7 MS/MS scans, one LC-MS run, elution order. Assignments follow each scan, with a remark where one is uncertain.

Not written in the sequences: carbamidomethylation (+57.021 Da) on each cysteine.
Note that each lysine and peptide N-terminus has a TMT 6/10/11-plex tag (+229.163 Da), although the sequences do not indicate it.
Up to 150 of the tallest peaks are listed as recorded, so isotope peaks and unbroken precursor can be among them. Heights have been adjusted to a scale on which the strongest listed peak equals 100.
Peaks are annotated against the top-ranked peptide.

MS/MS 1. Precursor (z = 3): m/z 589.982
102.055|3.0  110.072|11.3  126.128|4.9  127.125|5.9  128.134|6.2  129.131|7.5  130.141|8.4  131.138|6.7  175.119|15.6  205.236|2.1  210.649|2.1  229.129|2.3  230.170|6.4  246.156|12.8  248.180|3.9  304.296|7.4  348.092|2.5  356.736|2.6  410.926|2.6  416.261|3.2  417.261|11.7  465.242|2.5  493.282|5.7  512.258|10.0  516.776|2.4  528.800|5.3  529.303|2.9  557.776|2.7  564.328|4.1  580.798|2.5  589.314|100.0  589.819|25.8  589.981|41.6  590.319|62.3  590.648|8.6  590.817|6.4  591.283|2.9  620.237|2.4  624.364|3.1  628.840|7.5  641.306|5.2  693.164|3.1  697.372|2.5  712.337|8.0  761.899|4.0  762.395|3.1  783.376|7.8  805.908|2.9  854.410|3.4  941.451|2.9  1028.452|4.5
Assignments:
175.119 → y1
246.156 → y2
512.258 → y4
641.306 → y5
712.337 → y6
783.376 → y7
854.410 → y8
941.451 → y9
493.282 → b8(2+)
528.800 → b9(2+)
564.328 → b10(2+)
628.840 → b11(2+)
697.372 → b12(2+)
761.899 → b13(2+)
229.129 → y2-NH3
624.364 → b4-NH3
589.981 → precursor(3+)
102.055 → immonium E
110.072 → immonium H
230.170 → whole tag
126.128 → tag reporter
127.125 → tag reporter
128.134 → tag reporter
129.131 → tag reporter
130.141 → tag reporter
131.138 → tag reporter
529.303 → b9(2+)+i
590.319 → precursor(3+)+i
590.648 → precursor(3+)+2i
762.395 → b13(2+)+i
Candidate: RPASVSSAAAEHEAR (firm, 99%)
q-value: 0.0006 | Protein's organism: Rattus norvegicus | Observed mass: 1766.924 Da | Residues whose order the peaks leave open: R1-S6

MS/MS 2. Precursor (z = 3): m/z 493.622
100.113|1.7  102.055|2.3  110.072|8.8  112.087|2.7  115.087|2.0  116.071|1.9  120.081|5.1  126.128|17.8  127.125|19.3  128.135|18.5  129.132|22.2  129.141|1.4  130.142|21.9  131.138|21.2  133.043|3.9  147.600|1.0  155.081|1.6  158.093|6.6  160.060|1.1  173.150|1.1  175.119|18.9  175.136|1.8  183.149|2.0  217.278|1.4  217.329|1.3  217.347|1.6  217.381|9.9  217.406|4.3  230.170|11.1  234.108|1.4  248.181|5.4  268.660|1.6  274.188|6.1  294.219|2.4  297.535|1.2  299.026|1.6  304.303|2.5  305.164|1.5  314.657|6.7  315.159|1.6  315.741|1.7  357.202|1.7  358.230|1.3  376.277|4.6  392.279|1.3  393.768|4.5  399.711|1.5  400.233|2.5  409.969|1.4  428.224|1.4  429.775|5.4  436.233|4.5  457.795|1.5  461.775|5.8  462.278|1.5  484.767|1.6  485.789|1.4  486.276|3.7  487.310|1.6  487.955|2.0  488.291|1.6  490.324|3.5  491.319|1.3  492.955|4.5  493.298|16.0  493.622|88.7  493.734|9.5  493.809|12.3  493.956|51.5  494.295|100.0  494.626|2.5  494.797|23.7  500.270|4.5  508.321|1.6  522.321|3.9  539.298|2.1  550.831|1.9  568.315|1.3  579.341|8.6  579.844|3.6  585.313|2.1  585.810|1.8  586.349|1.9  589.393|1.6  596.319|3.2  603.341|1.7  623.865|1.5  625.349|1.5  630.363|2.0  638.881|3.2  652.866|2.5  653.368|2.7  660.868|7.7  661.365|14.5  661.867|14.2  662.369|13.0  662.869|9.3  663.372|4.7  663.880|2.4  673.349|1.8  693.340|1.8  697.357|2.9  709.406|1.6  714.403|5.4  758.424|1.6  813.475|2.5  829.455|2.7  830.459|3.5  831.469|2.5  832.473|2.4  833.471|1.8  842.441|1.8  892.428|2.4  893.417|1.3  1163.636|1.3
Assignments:
175.119 → y1
436.233 → y4
693.340 → y6
892.428 → y8
294.219 → b1(2+)
393.768 → b3(2+)
457.795 → b4(2+)
522.321 → b5(2+)
550.831 → b6(2+)
579.341 → b7(2+)
652.866 → b8(2+)
158.093 → y1-NH3
305.164 → y2-NH3
487.955 → precursor-NH3(3+)
493.622 → precursor(3+)
102.055 → immonium E
112.087 → immonium R-NH3
120.081 → immonium F
230.170 → whole tag
126.128 → tag reporter
127.125 → tag reporter
128.135 → tag reporter
129.132 → tag reporter
129.141 → tag reporter
130.142 → tag reporter
131.138 → tag reporter
488.291 → precursor-NH3(3+)+i
493.956 → precursor(3+)+i
579.844 → b7(2+)+i
653.368 → b8(2+)+i
Candidate: KAQQEGGFR (firm, 99%)
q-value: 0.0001 | Protein's organism: Rattus norvegicus | Observed mass: 1477.844 Da | Residues whose order the peaks leave open: A2-Q3

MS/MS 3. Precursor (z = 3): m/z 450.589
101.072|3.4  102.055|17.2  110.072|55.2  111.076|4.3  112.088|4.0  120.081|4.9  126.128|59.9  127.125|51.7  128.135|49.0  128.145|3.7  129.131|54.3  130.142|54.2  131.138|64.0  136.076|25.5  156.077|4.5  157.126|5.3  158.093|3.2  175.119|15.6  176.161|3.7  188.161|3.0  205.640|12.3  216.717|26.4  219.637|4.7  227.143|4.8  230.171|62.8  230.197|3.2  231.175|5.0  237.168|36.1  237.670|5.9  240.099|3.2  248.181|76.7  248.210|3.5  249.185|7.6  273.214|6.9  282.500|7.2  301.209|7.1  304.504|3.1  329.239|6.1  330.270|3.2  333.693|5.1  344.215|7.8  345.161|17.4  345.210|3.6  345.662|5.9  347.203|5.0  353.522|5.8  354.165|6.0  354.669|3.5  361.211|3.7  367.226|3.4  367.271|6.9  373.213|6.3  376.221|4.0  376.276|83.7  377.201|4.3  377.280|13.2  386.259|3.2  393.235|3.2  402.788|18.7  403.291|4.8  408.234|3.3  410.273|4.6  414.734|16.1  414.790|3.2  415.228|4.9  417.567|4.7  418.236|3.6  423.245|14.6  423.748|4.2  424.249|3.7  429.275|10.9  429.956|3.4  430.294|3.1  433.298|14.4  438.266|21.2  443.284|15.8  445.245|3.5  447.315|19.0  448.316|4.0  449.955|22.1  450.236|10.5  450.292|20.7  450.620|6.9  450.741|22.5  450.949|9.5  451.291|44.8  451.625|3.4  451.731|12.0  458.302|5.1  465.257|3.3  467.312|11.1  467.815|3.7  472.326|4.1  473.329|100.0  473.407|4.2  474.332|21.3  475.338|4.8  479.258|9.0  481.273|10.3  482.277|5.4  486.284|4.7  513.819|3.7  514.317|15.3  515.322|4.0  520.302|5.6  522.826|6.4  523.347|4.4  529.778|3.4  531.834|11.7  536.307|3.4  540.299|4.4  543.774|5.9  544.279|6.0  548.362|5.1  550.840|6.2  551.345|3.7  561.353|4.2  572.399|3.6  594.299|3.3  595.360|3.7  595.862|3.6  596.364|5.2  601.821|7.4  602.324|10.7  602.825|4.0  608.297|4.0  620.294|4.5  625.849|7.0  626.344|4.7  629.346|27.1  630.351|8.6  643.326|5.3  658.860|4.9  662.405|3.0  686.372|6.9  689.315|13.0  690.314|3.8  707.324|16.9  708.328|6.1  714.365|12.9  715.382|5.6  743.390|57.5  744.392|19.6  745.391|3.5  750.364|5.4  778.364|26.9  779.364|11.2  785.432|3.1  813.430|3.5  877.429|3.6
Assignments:
376.276 → y1
473.329 → y2
237.168 → y2(2+)
572.399 → y3
620.294 → b3
707.324 → b4
778.364 → b5
877.429 → b6
643.326 → b4-CH4SO
689.315 → b4-H2O
714.365 → b5-CH4SO
813.430 → b6-CH4SO
750.364 → a5
102.055 → immonium E
230.171 → whole tag
126.128 → tag reporter
127.125 → tag reporter
128.135 → tag reporter
129.131 → tag reporter
130.142 → tag reporter
131.138 → tag reporter
231.175 → whole tag+i
237.670 → y2(2+)+i
377.280 → y1+i
474.332 → y2+i
475.338 → y2+2i
690.314 → b4-H2O+i
708.328 → b4+i
779.364 → b5+i
Candidate: M[Oxidation]ENSAVPK (firm, 99%)
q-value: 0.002 | Protein's organism: Rattus norvegicus | Observed mass: 1348.745 Da | Residues whose order the peaks leave open: M1-N3

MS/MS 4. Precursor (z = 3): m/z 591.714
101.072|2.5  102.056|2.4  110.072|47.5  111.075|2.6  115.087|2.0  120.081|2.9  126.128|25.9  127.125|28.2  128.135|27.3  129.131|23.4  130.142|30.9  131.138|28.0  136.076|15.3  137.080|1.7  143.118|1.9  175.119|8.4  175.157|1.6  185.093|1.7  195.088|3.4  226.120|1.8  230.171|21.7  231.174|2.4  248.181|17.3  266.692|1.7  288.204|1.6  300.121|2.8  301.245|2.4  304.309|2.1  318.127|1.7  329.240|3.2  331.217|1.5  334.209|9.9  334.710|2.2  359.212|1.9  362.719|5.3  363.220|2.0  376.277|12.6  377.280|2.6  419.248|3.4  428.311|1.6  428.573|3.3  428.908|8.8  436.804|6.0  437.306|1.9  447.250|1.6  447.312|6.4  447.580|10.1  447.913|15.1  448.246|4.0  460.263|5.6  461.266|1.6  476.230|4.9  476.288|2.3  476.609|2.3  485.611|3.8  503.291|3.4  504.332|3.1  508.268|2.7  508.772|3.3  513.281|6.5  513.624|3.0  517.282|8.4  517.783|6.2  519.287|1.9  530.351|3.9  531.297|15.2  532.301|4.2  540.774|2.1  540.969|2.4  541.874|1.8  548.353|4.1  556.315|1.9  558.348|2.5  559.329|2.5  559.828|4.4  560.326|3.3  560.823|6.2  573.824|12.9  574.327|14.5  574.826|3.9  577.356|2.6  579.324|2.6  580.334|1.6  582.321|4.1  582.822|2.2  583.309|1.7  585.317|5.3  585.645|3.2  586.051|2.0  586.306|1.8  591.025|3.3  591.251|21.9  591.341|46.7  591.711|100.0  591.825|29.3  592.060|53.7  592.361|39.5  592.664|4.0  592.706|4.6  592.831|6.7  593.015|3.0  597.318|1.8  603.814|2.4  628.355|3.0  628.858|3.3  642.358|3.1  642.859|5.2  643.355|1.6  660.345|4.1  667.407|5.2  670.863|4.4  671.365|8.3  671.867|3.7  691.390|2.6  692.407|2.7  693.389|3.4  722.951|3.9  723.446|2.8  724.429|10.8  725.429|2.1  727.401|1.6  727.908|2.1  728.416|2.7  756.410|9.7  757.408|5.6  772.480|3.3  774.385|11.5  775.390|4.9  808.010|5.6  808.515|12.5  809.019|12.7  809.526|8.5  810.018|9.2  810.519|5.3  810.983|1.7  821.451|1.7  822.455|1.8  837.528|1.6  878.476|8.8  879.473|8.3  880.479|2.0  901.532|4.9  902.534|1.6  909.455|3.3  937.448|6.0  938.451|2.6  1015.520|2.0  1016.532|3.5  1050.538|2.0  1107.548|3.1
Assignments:
376.277 → y1
577.356 → y3
691.390 → y4
901.532 → y6
722.951 → y9(2+)
329.240 → b1
428.311 → b2
436.804 → b4(2+)
541.874 → b6(2+)
301.245 → a1
591.711 → precursor(3+)
230.171 → whole tag
126.128 → tag reporter
127.125 → tag reporter
128.135 → tag reporter
129.131 → tag reporter
130.142 → tag reporter
131.138 → tag reporter
231.174 → whole tag+i
377.280 → y1+i
437.306 → b4(2+)+i
902.534 → y6+i
Candidate: VVSKPINSNK (good, 90%)
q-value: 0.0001 | Protein's organism: Rattus norvegicus | Observed mass: 1772.120 Da | Residues whose order the peaks leave open: S3-K4, P5-I6, S8-N9

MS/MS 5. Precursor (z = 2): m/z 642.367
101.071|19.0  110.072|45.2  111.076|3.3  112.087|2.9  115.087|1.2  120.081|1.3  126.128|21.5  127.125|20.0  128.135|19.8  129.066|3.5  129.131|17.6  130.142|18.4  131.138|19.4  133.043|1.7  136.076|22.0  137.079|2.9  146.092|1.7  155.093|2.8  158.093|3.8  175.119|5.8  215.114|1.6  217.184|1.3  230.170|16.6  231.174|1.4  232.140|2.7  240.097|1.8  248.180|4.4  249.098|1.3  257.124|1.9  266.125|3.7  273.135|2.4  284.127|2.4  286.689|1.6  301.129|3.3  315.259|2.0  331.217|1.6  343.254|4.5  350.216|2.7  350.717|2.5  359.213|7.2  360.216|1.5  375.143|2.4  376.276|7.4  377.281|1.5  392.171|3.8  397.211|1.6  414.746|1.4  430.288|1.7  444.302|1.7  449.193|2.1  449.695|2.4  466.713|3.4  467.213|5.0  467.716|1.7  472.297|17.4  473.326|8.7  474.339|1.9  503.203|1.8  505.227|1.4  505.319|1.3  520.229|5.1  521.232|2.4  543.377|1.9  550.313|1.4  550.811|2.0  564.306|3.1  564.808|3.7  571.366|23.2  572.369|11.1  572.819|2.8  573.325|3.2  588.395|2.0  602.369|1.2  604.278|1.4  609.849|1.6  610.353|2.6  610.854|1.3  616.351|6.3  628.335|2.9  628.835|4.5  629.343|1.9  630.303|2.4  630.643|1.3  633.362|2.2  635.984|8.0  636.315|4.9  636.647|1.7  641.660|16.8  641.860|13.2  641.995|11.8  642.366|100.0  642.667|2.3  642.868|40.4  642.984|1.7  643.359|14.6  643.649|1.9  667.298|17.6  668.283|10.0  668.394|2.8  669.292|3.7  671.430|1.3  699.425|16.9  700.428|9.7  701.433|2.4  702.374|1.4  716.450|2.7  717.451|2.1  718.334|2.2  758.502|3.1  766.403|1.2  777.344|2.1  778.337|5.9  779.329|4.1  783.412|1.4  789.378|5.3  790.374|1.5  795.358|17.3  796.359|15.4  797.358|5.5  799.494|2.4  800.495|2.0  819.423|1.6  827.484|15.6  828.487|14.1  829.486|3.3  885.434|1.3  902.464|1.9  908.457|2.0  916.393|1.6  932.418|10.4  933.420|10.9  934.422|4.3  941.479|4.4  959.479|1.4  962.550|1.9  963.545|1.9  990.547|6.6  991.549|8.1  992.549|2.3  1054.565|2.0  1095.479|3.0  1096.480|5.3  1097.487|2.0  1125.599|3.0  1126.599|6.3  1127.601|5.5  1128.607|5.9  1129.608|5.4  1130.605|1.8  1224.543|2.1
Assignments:
376.276 → y1
505.319 → y2
783.412 → y4
941.479 → y6
343.254 → b1
430.288 → b2
616.351 → b4
908.457 → b6
315.259 → a1
473.326 → a3
633.362 → precursor-H2O(2+)
642.366 → precursor(2+)
136.076 → immonium Y
230.170 → whole tag
126.128 → tag reporter
127.125 → tag reporter
128.135 → tag reporter
129.131 → tag reporter
130.142 → tag reporter
131.138 → tag reporter
137.079 → immonium Y+i
231.174 → whole tag+i
377.281 → y1+i
642.868 → precursor(2+)+i
Candidate: LSADYEK (fair, 80%); else LSGEYEK (speculative, 10%)
More than one sequence is compatible with the scan.
Observed mass: 1282.719 Da
Apparently also in the isolation window: ELVQQYHQFQCGR, charge 3, m/z 641.32; its peaks: y1 175.119, y2 232.140, y3 392.171, b2 472.297, y4 520.229, b3 571.366, y5 667.298, b4 699.425, y6 795.358, b5 827.484, y7 932.418, b6 990.547, y8 1095.479, b7 1127.601

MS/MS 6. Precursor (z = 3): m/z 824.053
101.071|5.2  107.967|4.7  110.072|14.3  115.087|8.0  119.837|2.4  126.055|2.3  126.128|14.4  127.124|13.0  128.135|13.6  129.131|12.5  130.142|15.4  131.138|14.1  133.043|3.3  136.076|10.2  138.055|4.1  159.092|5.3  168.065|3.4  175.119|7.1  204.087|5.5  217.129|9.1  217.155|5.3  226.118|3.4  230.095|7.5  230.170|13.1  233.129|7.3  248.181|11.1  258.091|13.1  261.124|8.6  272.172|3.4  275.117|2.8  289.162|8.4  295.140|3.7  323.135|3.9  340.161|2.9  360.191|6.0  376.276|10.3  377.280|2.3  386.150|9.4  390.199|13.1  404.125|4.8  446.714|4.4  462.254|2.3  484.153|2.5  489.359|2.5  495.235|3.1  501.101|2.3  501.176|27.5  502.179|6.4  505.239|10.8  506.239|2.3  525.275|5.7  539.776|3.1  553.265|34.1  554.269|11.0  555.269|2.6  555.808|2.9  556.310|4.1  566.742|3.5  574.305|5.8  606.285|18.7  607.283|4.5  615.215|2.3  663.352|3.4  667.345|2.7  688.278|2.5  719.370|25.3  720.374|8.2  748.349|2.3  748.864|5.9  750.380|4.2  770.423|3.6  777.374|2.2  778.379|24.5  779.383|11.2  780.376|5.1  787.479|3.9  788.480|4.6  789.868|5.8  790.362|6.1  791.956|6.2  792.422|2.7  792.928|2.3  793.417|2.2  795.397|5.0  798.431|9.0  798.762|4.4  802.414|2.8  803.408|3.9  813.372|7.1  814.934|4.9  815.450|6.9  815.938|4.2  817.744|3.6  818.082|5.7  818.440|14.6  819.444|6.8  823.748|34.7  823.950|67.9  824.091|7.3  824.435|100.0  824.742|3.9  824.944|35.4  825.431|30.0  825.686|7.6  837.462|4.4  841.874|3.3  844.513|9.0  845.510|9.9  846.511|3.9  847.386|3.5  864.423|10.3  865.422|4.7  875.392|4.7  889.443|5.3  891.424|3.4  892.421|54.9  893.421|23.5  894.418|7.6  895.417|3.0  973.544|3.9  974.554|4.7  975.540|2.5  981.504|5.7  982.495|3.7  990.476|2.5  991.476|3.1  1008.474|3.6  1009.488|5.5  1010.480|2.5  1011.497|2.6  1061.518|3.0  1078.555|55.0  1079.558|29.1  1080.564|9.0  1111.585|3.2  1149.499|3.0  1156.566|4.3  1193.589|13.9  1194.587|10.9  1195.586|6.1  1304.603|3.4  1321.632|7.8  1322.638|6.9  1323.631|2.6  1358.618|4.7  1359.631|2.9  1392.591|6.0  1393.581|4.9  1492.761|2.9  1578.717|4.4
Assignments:
175.119 → y1
289.162 → y2
505.239 → y4
606.285 → y5
719.370 → y6
360.191 → y6(2+)
818.440 → y7
981.504 → y8
1078.555 → y9
539.776 → y9(2+)
1193.589 → y10
1321.632 → y11
1578.717 → y13
789.868 → y13(2+)
390.199 → b1
553.265 → b2
778.379 → b4
892.421 → b5
1149.499 → b7
1392.591 → b9
1061.518 → y9-NH3
1304.603 → y11-NH3
875.392 → b5-NH3
525.275 → a2
750.380 → a4
864.423 → a5
226.118 → int PQ
230.095 → int PC-CO
233.129 → int YP-CO
258.091 → int PC
261.124 → int YP
340.161 → int PQN
386.150 → int PCQ
404.125 → int CQD
501.176 → int PCQD
101.071 → immonium Q
133.043 → immonium C(cam)
136.076 → immonium Y
230.170 → whole tag
126.128 → tag reporter
127.124 → tag reporter
128.135 → tag reporter
129.131 → tag reporter
130.142 → tag reporter
131.138 → tag reporter
502.179 → int PCQD+i
506.239 → y4+i
554.269 → b2+i
555.269 → b2+2i
607.283 → y5+i
720.374 → y6+i
779.383 → b4+i
790.362 → y13(2+)+i
819.444 → y7+i
865.422 → a5+i
893.421 → b5+i
894.418 → b5+2i
895.417 → b5+3i
1079.558 → y9+i
1080.564 → y9+2i
1194.587 → y10+i
1195.586 → y10+2i
1322.638 → y11+i
1323.631 → y11+2i
Candidate: CYPQNPCQDPYVLTSENR (firm, 99%)
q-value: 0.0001 | Observed mass: 2469.137 Da | Residues whose order the peaks leave open: P3-Q4, P6-C7, S15-E16

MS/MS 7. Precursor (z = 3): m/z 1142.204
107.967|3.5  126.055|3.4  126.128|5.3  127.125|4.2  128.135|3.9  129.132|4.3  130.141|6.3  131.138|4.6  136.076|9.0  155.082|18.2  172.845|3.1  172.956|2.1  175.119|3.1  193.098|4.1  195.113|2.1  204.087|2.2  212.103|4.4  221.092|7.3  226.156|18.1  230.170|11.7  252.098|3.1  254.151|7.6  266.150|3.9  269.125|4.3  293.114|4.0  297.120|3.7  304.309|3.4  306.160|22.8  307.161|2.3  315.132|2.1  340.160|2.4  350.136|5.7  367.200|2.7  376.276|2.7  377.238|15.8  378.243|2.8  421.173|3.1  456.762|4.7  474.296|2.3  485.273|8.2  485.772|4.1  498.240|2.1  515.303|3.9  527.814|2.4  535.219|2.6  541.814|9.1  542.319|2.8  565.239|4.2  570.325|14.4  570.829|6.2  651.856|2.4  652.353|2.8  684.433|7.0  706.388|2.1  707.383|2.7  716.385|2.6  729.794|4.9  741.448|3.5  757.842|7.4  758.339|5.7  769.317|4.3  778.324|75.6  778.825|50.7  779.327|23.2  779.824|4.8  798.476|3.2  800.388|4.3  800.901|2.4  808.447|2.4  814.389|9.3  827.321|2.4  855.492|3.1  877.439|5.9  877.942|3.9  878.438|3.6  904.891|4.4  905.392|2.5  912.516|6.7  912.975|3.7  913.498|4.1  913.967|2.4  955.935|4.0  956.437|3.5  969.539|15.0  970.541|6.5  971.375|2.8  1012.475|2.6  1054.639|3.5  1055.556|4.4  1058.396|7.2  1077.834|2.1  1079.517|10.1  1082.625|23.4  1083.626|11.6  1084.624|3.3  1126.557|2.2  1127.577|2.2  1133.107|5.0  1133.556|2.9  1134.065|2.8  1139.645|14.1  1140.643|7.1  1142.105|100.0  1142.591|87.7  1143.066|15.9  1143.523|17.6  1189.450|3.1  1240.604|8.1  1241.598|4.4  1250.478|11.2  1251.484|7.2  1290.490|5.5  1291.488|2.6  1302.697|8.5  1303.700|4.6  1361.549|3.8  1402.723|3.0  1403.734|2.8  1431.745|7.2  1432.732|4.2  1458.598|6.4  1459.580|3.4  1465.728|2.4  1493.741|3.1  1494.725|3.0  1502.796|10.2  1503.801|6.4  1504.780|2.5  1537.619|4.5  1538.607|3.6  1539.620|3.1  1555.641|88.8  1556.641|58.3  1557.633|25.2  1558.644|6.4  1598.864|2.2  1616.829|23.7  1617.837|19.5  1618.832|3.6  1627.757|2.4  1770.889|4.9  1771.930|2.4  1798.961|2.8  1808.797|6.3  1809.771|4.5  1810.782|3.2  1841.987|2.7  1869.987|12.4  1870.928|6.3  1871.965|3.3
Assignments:
175.119 → y1
306.160 → y2
565.239 → y5
827.321 → y7
971.375 → y9
1058.396 → y10
1189.450 → y11
1290.490 → y12
1361.549 → y13
1458.598 → y14
729.794 → y14(2+)
1555.641 → y15
778.324 → y15(2+)
1808.797 → y18
904.891 → y18(2+)
377.238 → b1
474.296 → b2
684.433 → b4
741.448 → b5
798.476 → b6
855.492 → b7
912.516 → b8
969.539 → b9
1082.625 → b10
1139.645 → b11
1302.697 → b12
1431.745 → b13
1502.796 → b14
1616.829 → b15
1770.889 → b17
1869.987 → b18
1537.619 → y15-H2O
769.317 → y15-H2O(2+)
1841.987 → a18
155.082 → int PG
193.098 → int GY-CO
195.113 → int PP
212.103 → int NP
221.092 → int GY
254.151 → int PGV
266.150 → int PPA
269.125 → int NPG
293.114 → int YE
297.120 → int EAN-H2O
315.132 → int EAN
340.160 → int ANPG
350.136 → int GYE
367.200 → int PPAT
421.173 → int GYEA
498.240 → int PPATM
136.076 → immonium Y
230.170 → whole tag
126.128 → tag reporter
127.125 → tag reporter
128.135 → tag reporter
129.132 → tag reporter
130.141 → tag reporter
131.138 → tag reporter
307.161 → y2+i
378.243 → b1+i
778.825 → y15(2+)+i
779.327 → y15(2+)+2i
779.824 → y15(2+)+3i
905.392 → y18(2+)+i
970.541 → b9+i
1083.626 → b10+i
1084.624 → b10+2i
1140.643 → b11+i
1291.488 → y12+i
1303.700 → b12+i
1503.801 → b14+i
1556.641 → y15+i
1557.633 → y15+2i
1558.644 → y15+3i
1617.837 → b15+i
1618.832 → b15+2i
Candidate: FPPLGGGGGIGYEANPGVPPATMSGSMMGSDMR (firm, 99%)
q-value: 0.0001 | Protein's organism: Rattus norvegicus | Observed mass: 3423.590 Da | Residues whose order the peaks leave open: P3-L4, P16-G17, G25-S26, G29-D31

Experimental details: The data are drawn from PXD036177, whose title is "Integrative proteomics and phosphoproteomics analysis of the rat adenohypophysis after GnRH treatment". Sampled organism(s): Rattus norvegicus. Experimental condition: material: adenohypophysis; multiplexed conditions: negative control and GnRH (gonadorelin) treated. Proteins were cut into peptides with trypsin. Recorded with HCD fragmentation (instrument: Q Exactive HF).